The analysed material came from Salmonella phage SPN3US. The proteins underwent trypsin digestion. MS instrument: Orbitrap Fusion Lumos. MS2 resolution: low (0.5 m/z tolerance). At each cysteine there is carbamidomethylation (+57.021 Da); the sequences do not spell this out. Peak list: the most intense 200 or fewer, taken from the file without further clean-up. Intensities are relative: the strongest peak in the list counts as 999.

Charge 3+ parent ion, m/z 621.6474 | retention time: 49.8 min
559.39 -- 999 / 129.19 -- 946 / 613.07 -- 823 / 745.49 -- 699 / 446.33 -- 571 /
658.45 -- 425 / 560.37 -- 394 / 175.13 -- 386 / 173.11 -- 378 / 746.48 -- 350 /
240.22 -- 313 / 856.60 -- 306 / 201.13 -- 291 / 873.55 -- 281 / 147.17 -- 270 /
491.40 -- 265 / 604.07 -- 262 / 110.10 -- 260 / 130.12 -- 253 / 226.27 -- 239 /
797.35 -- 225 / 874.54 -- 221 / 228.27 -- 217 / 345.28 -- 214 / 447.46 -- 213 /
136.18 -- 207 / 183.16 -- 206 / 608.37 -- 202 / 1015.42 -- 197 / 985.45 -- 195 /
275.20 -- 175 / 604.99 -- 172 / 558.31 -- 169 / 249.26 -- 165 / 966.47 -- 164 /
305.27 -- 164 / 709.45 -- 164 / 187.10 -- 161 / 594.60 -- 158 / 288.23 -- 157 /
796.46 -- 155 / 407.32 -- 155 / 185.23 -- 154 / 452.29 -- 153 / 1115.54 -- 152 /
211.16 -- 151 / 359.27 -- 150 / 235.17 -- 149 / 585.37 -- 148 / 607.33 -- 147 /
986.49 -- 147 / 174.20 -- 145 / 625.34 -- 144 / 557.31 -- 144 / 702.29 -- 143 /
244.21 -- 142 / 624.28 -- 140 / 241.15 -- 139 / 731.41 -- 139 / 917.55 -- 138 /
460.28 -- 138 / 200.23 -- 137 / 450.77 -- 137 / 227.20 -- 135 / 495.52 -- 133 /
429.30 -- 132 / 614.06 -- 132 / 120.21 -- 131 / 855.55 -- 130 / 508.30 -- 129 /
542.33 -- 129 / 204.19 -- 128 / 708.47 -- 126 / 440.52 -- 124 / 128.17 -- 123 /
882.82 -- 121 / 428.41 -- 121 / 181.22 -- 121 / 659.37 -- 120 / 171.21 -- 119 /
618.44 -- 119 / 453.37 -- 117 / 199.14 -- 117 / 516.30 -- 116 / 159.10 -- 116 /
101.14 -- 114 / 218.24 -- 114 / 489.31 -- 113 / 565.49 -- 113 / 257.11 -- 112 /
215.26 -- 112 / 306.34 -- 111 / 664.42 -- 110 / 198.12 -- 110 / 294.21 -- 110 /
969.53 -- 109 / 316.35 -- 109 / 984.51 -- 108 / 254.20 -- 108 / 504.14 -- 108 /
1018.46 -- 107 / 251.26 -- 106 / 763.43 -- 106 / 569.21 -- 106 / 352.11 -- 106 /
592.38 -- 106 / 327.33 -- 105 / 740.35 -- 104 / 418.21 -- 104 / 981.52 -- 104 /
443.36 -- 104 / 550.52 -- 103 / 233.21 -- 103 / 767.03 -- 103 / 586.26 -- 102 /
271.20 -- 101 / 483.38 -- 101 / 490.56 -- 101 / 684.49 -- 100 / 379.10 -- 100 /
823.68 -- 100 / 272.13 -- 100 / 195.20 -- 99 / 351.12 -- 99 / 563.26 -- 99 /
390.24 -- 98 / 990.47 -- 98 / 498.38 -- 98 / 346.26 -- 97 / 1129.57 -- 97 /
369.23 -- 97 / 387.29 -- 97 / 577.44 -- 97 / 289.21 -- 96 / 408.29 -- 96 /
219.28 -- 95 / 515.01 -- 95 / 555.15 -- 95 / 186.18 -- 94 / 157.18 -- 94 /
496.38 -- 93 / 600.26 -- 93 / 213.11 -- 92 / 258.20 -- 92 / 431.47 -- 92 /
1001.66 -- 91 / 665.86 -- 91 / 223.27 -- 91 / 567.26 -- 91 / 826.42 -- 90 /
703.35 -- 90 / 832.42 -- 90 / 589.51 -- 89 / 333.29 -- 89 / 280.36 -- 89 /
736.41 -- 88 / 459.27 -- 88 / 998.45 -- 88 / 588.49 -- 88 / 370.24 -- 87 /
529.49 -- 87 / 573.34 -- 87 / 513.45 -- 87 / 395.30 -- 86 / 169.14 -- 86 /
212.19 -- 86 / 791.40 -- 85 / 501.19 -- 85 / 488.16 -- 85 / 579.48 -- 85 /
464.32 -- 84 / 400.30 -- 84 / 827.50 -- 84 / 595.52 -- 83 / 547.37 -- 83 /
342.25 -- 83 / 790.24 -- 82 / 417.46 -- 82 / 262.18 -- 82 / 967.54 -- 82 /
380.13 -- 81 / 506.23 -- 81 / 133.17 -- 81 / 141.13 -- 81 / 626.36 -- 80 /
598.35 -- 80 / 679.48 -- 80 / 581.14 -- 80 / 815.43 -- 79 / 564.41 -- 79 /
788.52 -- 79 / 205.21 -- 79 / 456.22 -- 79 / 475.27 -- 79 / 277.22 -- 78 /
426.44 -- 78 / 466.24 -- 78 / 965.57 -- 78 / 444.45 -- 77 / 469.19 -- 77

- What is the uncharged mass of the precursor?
  Using (m/z − 1.00728) × 3, the mass is 1861.920 Da.

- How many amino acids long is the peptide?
  16 residues long.

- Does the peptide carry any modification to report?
  No, there is none to report.

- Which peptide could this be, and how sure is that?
  VTDKEECQQSVLSAIR (very strong, 99%)

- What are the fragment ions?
  173.11 [a2], 175.13 [y1], 183.16 [b2-H2O], 201.13 [b2], 288.23 [y2], 359.27 [y3], 446.33 [y4], 447.46 [y4 iso1], 559.39 [y5], 560.37 [y5 iso1], 573.34 [b5], 581.14 [y10²⁺], 658.45 [y6], 659.37 [y6 iso1], 702.29 [b6], 709.45 [b12²⁺], 745.49 [y7], 746.48 [y7 iso1], 788.52 [b14²⁺], 873.55 [y8], 990.47 [b8], 1001.66 [y9]

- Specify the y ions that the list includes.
  y1, y2, y3, y4, y5, y6, y7, y8, y9 and y10.

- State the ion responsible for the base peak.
  The annotation at m/z 559.39 is y5, which stands for the last 5 residues (LSAIR), charge 1+.

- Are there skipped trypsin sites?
  After K4; 1 in total.